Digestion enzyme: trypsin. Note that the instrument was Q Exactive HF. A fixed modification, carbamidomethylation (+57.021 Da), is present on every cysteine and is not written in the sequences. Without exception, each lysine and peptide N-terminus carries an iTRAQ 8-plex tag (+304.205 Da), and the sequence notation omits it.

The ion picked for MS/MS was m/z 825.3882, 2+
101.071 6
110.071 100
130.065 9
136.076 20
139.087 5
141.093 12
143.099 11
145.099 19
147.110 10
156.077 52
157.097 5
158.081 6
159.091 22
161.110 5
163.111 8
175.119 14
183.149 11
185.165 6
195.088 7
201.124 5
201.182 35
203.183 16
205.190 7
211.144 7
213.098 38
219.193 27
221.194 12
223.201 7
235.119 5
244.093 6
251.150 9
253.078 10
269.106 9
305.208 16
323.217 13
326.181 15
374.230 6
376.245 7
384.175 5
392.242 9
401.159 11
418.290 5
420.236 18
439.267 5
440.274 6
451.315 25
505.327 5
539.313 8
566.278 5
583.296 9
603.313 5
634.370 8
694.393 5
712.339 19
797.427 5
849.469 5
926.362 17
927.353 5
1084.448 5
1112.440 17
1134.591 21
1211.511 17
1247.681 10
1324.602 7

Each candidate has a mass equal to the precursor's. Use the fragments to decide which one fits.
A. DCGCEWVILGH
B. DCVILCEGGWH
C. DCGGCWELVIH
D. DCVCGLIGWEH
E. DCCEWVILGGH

Chosen: A (DCGCEWVILGH). b and y ions matched: 9 for A, 2 for B, 2 for C, 2 for D and 3 for E.

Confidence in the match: 0.99
Ion assignments: 110.071 immonium H, 156.077 y1+, 159.091 immonium W, 195.088 y2-H2O+, 213.098 y2+, 326.181 y3+, 392.242 a1+, 420.236 b1+, 439.267 y4+, 926.362 b5+, 1084.448 a6+, 1112.440 b6+, 1211.511 b7+, 1324.602 b8+